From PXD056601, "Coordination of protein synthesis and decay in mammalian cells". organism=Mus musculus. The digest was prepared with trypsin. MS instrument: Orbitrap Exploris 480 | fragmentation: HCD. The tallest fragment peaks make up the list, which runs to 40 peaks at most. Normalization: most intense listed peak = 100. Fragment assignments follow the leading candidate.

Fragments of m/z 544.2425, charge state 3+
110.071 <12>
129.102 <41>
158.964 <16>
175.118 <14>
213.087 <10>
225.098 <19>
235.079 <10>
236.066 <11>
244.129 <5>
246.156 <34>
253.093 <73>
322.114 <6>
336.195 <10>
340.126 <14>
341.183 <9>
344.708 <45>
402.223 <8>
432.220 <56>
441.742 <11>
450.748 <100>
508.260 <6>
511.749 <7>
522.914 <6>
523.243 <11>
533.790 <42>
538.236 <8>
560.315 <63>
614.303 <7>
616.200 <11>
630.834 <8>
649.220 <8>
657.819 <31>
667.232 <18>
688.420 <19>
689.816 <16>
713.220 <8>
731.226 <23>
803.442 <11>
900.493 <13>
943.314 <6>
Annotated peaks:
Imm-H	110.071
y1	175.118
internal DP	213.087
a2	225.098
b2-H2O	235.079
internal DK	244.129
y2	246.156
b2	253.093
b3-H2O	322.114
y6-NH3^2	336.195
b3	340.126
internal PDK	341.183
y6^2	344.708
y7^2	402.223
y4	432.220
y8-H2O^2	441.742
y8^2	450.748
y9^2	508.260
p-H2O^3	538.236
y5	560.315
b5	616.200
y12-CH4SO^2	657.819
b6-CH4SO	667.232
y6	688.420
y12^2	689.816
b6-H2O	713.220
b6	731.226
y7	803.442
y8	900.493
b8	943.314
Ranked matches:
- DHSM(ox)EDPDKKGEAR, 0.99
PTMs: oxidation on M4 | Calculated mass: 1629.7053 Da | Intensity explained: 81% | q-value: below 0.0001 | From protein: (E3-independent) E2 ubiquitin-conjugating enzyme UBE2O (Ube2o, Q6ZPJ3) | Residues: 404-417 | Observed mass: 1629.706 Da | Residues the ladder does not order: D1-H2, M4-E5, G11-E12